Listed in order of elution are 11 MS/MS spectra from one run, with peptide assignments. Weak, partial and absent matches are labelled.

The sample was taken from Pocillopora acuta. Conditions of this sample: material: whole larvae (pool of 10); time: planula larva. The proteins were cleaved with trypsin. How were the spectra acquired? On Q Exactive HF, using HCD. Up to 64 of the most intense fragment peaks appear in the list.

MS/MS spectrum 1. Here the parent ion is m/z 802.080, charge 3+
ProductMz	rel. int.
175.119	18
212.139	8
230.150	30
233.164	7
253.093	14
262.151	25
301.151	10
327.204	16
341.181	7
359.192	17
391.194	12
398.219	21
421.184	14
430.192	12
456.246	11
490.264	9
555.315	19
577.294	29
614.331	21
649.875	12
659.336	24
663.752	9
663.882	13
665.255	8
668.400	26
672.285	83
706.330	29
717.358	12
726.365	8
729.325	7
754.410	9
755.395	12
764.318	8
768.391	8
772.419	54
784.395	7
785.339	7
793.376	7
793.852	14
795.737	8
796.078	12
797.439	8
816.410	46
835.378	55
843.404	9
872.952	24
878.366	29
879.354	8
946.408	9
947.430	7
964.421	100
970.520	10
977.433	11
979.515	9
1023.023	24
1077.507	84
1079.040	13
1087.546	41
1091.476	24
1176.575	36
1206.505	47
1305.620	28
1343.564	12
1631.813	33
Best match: TKESNVLPTKEVIEEESVESR via the M+1 peak (high, 99%)
Calculated mass: 2402.2177 Da
From protein: Thypedin (PMEA_00033909, A0AAU9XYD0)
Residues: 142-162
Precursor neutral mass: 2403.218 Da (M+1 peak)
Annotation: y1 175.119, b2-H2O 212.139, b2 230.150, y2 262.151, internal-SNV 301.151, internal-NVL 327.204, b3-H2O 341.181, b3 359.192, y3 391.194, internal-ESNV 430.192, internal-PTKE 456.246, y4 490.264, internal-PTKEV 555.315, y5 577.294, b11++ 614.331, b6 659.336, internal-PTKEVI 668.400, y12++ 717.358, b7-H2O 754.410, b7-NH3 755.395, b7 772.419, precursor-H2O+++ 795.737, precursor-NH3+++ 796.078, y14++ 816.410, y7 835.378, y15++ 872.952, y8-H2O 946.408, y8 964.421, b9 970.520, y17++ 979.515, y18++ 1023.023, y9 1077.507, y19-NH3++ 1079.040, y19++ 1087.546, y10 1176.575, y11 1305.620, y14 1631.813

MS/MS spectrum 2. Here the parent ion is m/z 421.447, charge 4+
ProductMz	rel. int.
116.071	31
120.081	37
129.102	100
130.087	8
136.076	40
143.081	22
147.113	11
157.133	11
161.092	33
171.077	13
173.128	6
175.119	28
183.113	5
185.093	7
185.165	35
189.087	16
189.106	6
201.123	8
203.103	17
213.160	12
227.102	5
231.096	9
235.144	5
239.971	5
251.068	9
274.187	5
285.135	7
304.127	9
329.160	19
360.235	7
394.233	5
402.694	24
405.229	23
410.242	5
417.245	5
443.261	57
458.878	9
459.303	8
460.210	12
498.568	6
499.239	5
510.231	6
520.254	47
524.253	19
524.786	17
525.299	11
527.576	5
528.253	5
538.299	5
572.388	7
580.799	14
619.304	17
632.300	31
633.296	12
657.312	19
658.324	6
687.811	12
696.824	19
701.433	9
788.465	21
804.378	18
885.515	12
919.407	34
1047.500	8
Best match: TSTECLKDFHDMVR via the M+1 peak (fairly high, 90%)
Precursor neutral mass: 1681.759 Da (M+1 peak)
Annotation: imm. F 120.081, a2 161.092, b2-H2O 171.077, y1 175.119, b2 189.087, internal-TE-CO 203.103, internal-TE 231.096, y2 274.187, internal-FH 285.135, y5++ 329.160, y6++ 402.694, y3 405.229, y7++ 460.210, y12+++ 498.568, y4 520.254, y8++ 524.253, y13+++ 527.576, internal-KDFH 528.253, y9++ 580.799, y10++ 632.300, y5 657.312, y11-H2O++ 687.811, y11++ 696.824, y6 804.378, y7 919.407, y8 1047.500

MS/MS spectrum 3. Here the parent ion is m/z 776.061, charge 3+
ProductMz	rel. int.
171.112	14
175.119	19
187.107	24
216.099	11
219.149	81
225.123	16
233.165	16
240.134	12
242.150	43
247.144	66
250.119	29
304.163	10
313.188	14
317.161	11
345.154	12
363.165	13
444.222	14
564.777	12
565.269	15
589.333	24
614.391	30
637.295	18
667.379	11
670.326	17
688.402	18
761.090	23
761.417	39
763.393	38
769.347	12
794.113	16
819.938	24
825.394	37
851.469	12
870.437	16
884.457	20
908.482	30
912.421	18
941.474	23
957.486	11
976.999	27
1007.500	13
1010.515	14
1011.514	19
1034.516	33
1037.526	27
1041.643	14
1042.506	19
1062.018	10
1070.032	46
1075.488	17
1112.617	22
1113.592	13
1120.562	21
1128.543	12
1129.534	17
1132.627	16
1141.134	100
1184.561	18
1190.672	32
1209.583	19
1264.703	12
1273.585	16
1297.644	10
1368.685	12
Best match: LQATTADKQAIM(ox)EGYVAEITR via the M+1 peak (high, 99%)
Calculated mass: 2324.1682 Da
Precursor neutral mass: 2325.161 Da (M+1 peak)
Annotation: y1 175.119, b2-NH3 225.123, b2 242.150, b3 313.188, y5 589.333, y6 688.402, y7 851.469, y15++ 870.437, y8 908.482, b10-H2O 1010.515, b10-NH3 1011.514, y9 1037.526, y10-CH4SO 1120.562, y10 1184.561, y11 1297.644, y12 1368.685

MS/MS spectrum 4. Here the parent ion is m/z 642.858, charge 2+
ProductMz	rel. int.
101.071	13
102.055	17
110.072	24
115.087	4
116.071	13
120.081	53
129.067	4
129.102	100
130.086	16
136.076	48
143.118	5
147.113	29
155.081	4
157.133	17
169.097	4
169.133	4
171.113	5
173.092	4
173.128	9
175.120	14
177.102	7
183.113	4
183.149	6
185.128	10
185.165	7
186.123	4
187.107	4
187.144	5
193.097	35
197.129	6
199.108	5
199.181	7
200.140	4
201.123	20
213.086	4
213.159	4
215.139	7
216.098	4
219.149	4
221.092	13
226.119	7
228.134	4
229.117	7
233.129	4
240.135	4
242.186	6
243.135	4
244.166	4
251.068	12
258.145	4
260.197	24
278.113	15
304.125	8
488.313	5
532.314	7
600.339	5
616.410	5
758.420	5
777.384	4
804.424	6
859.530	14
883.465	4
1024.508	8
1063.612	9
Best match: GYGFGSVKLDLK via the M+1 peak (high, 99%)
Calculated mass: 1282.6921 Da
Precursor neutral mass: 1283.701 Da (M+1 peak)
Annotation: imm. F 120.081, y1-H2O 129.102, y1-NH3 130.086, imm. Y 136.076, y1 147.113, a2 193.097, b2 221.092, y2-H2O 242.186, y2 260.197, b3 278.113, y4 488.313, y10++ 532.314, y5 616.410, y8 859.530, b10 1024.508, y10 1063.612

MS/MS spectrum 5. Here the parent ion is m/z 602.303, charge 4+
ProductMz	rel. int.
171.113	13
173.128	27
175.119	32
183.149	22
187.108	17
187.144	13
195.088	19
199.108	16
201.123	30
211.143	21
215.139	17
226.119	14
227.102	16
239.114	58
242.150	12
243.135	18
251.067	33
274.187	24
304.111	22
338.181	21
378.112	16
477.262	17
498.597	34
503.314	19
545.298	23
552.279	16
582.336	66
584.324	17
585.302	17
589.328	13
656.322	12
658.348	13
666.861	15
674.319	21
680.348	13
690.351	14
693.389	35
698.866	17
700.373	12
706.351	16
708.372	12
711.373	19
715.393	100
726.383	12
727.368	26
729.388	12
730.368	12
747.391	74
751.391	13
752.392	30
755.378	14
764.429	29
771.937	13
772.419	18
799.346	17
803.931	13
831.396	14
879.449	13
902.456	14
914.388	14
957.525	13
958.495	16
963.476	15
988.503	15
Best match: THVDCDKLPEM[+15.9949]DLSLFITRR via the M+1 peak (fairly high, 90%)
From protein: Peroxidase (PMEA_00003783, A0AAU9WDK4)
Residues: 752-771
Precursor neutral mass: 2405.183 Da (M+1 peak)
Annotation: y1 175.119, b2 239.114, b3 338.181, y12+++ 498.597, y8++ 503.314, y11-NH3++ 690.351, y11++ 698.866, y12-CH4SO++ 715.393, y12++ 747.391, y13-CH4SO++ 771.937, b7 799.346, y13++ 803.931

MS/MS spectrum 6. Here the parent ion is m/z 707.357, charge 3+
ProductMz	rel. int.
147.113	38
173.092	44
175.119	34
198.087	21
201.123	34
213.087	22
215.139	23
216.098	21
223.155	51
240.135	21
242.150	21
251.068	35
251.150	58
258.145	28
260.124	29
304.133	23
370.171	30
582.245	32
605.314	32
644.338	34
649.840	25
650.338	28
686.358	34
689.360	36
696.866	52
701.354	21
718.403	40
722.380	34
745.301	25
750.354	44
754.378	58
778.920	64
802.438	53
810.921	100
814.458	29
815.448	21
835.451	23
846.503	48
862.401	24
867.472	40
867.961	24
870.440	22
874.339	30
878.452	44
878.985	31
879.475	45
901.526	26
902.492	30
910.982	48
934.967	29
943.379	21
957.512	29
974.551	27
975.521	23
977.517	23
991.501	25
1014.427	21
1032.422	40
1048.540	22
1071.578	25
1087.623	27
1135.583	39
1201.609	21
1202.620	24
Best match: HLESDYESALQKISELEK via the M+1 peak (high, 99%)
Calculated mass: 2118.0481 Da
From protein: Uncharacterized protein (pdam_00001018, A0A3M6T619)
Residues: 1526-1543
Precursor neutral mass: 2119.049 Da (M+1 peak)
Annotation: y1 147.113, a2 223.155, b2 251.150, y2-H2O 258.145, b5 582.245, y5 605.314, precursor-NH3+++ 701.354, y6 718.403, b6 745.301, y7 846.503, y15++ 870.440, y16++ 934.967, b8-H2O 943.379, y8-NH3 957.512, y8 974.551, y17++ 991.501, b9-H2O 1014.427, b9 1032.422, y9 1087.623

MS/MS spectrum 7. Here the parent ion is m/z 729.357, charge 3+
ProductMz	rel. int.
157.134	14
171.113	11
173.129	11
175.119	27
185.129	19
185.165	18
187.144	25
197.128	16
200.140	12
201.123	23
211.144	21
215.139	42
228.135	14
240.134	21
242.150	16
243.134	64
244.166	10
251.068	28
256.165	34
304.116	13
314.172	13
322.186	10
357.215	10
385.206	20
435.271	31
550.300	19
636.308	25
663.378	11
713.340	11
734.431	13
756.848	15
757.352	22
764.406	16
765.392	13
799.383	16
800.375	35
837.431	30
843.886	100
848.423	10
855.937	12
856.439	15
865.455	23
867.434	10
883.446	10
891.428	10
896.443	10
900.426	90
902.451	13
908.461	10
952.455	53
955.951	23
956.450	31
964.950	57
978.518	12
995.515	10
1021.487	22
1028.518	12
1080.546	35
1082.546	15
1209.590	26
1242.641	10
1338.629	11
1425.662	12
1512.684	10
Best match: NCEKIEVEDFLTKAENFR via the M+1 peak (medium, 80%) or N[+0.9840]CEKIEVEDFLTKAENFR (very low, 10%)
From protein: Uncharacterized protein (pdam_00002946, A0A3M6U8U5)
Residues: 73-90
Precursor neutral mass: 2185.049 Da (M+1 peak)
Annotation (best match): y1 175.119, y2 322.186, y5 636.308, y6 764.406, y13++ 799.383, y7-NH3 848.423, y14++ 855.937, y14++ iso1 856.439, y7 865.455, y8 978.518

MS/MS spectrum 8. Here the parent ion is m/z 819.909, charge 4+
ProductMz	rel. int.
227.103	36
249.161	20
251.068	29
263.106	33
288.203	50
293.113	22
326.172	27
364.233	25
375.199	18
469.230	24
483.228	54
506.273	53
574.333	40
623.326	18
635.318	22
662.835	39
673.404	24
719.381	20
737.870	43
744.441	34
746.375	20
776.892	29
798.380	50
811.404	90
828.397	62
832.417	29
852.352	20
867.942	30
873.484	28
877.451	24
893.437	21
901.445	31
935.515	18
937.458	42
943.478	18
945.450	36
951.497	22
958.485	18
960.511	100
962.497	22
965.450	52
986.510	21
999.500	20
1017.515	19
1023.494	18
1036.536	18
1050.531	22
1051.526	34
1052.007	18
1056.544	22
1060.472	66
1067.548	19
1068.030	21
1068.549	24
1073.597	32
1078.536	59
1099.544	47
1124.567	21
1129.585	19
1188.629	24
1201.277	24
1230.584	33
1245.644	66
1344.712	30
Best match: ILHGEYDHLPEVAFYM(ox)VGDISEAVAKAER via the M+1 peak (high, 99%)
Calculated mass: 3274.5969 Da
Precursor neutral mass: 3275.607 Da (M+1 peak)
Annotation: internal-PE 227.103, internal-EY 293.113, internal-PEV 326.172, b3 364.233, y3 375.199, b8++ 483.228, y5 574.333, y12++ 623.326, y6 673.404, b13++ 737.870, y7 744.441, y14++ 746.375, b14++ 811.404, b7 828.397, y8 873.484, y16++ 901.445, a8 937.458, y9-NH3 943.478, y9 960.511, b8 965.450, y18++ 986.510, y20-CH4SO++ 1067.548, y10 1073.597, b9 1078.536, y20++ 1099.544, y11 1188.629, y12 1245.644, y13 1344.712

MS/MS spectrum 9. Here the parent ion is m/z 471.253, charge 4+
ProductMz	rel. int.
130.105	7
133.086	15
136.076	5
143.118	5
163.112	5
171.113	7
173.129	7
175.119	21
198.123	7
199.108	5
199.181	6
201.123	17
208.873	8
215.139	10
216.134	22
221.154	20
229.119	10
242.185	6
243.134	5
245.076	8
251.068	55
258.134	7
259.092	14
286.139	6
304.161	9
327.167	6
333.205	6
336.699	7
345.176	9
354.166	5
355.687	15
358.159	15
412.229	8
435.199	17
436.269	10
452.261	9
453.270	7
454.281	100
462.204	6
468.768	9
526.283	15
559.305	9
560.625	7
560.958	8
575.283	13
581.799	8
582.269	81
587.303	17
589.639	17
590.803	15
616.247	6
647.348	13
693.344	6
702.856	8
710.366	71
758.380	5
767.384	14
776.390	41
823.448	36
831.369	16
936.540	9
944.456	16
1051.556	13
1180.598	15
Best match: ISKEEIEDIIKFMER via the M+2 peak (high, 99%)
Calculated mass: 1878.9761 Da
Precursor neutral mass: 1880.983 Da (M+2 peak)
Annotation: a2 173.129, y1 175.119, internal-SK-H2O 198.123, b2 201.123, internal-EI-CO 215.139, internal-SK 216.134, internal-DI 229.119, internal-IK 242.185, internal-EI 243.134, internal-ED 245.076, internal-EE 259.092, y2 304.161, internal-SKE-H2O 327.167, internal-SKE 345.176, y5++ 355.687, internal-IED 358.159, y6++ 412.229, y3 435.199, y7++ 468.768, y8++ 526.283, a5 559.305, y13+++ 560.625, y13+++ iso1 560.958, y9-H2O++ 581.799, y4 582.269, b5 587.303, y14+++ 589.639, y9++ 590.803, y10++ 647.348, y5-NH3 693.344, y11-H2O++ 702.856, y5 710.366, y12-H2O++ 767.384, y12++ 776.390, y6 823.448, y7 936.540, b8 944.456, y8 1051.556, y9 1180.598

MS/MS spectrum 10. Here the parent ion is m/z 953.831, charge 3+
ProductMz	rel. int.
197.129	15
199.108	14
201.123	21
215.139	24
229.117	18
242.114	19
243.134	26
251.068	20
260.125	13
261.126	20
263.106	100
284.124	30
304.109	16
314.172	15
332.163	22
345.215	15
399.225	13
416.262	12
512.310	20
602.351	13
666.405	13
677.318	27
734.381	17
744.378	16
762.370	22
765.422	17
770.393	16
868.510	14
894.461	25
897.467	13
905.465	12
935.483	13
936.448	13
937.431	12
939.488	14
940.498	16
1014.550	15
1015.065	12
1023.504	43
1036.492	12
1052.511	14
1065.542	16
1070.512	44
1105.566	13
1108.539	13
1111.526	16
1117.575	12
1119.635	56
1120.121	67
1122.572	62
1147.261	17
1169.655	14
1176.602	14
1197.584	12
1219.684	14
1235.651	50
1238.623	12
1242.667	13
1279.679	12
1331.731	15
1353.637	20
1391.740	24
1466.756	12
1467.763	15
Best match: LEAAADKAGGGEPADLGVIVEEYDQVLK via the M+2 peak (fairly high, 90%)
Calculated mass: 2856.4393 Da
From protein: Adenylyl cyclase-associated protein (pdam_00015675, A0A3M6TZD8)
Residues: 19-46
Precursor neutral mass: 2858.471 Da (M+2 peak)
Annotation: a2 215.139, b2 243.134, internal-GEP 284.124, b3 314.172, y5 602.351, b15++ 677.318, b17++ 762.370, y6 765.422, b8 770.393, y7 894.461, y8 1023.504, b12-H2O 1052.511, b12 1070.512, y9 1122.572, y10 1235.651, b15 1353.637, y12 1391.740

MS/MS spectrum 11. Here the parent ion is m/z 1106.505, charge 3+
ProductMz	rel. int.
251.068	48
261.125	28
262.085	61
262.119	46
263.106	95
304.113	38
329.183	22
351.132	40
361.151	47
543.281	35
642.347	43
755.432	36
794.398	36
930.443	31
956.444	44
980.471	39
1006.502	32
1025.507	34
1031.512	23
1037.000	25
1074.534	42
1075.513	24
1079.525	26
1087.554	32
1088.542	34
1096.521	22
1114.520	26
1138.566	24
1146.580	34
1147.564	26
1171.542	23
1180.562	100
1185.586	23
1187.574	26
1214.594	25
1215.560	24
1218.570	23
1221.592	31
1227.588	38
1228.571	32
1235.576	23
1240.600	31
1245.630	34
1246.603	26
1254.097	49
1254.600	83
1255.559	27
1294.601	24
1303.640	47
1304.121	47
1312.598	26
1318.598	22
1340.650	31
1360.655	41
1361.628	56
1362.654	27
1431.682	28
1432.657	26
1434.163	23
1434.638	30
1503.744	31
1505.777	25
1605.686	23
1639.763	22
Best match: AKEVDVLFEDVGEHAGYVNTADFVNM(ox)VMSN via the M+1 peak (low, 60%) or AKEVDVLFEDVGEHAGYVNTADFVNM(ox)VMSN(deam) (very low, 30%) or AKEVDVLFEDVGEHAGYVNTADFVN(deam)M(ox)VMSN (very low, 5%)
From protein: EF-hand domain-containing protein (pdam_00015539, A0A3M6UFQ5)
Residues: 117-146
Precursor neutral mass: 3316.493 Da (M+1 peak)
Annotation (best match): b3 329.183, y3 351.132, b5 543.281, b6 642.347, b7 755.432, b17++ 930.443, b19++ 1037.000, b21-NH3++ 1114.520, b10 1146.580, b22-H2O++ 1171.542, b22++ 1180.562, b11 1245.630, b23++ 1254.097, b23++ iso1 1254.600, b24-H2O++ 1294.601, b24++ 1303.640, b25++ 1360.655, b13 1431.682, b26++ 1434.163